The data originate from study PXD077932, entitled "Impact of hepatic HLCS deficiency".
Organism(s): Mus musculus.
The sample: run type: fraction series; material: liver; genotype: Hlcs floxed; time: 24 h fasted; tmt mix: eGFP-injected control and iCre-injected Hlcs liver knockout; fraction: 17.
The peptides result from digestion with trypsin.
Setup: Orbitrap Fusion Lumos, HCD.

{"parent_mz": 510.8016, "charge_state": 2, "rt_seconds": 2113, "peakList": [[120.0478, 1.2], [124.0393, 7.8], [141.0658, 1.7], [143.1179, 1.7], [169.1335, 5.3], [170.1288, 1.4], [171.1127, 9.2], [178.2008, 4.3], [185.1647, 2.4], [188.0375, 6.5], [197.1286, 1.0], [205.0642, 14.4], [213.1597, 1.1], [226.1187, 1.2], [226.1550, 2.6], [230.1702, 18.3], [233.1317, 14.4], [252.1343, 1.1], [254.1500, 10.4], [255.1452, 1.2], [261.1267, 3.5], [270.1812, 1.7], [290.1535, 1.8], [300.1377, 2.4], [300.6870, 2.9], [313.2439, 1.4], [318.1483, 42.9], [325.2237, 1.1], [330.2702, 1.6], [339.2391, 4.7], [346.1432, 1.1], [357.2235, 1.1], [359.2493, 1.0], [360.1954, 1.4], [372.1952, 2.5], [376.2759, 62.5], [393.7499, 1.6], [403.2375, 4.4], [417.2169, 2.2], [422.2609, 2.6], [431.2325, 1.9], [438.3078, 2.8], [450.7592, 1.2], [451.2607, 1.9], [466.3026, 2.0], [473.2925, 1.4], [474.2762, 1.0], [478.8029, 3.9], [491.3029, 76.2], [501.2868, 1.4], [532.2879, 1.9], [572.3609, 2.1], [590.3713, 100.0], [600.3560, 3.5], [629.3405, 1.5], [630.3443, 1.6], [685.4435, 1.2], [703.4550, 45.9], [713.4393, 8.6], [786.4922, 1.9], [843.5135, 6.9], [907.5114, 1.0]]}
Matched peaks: y1 at 376.2759; y2 at 491.3029; y3 at 590.3713; y4 at 703.4550; y6 at 907.5114; b2 at 171.1127; b3 at 318.1483; b4 at 431.2325; y1-NH3 at 359.2493; y2-H2O at 473.2925; y2-NH3 at 474.2762; y3-H2O at 572.3609; y4-H2O at 685.4435; y5-CH4SO at 786.4922; y6-CH4SO at 843.5135; b3-CH4SO at 254.1500; b3-H2O at 300.1377; b5-CH4SO at 466.3026; a2 at 143.1179; a3 at 290.1535; a4 at 403.2375; precursor-CH4SO++ at 478.8029; internal IV-CO at 185.1647; internal GM[Oxidation] at 205.0642; internal IV at 213.1597; internal M[Oxidation]I-CO at 233.1317; internal M[Oxidation]I at 261.1267; internal M[Oxidation]IV at 360.1954; internal GM[Oxidation]IV at 417.2169; intact tag at 230.1702
Interpretation: LGM[Oxidation]IVDK[TMT6plex]
Confidence in the match: confident
Elemental formula: C42[13C]4H82N9[15N]O13S
Error: -0.2 ppm
Explained intensity: 84%
Cleavages seen: 6 of 6
From protein: Calumenin (Calu, Q6XLQ8)
Residues: 73-79
Organism: Mus musculus
Measured neutral mass: 1019.589 Da
Order not shown by the fragments: none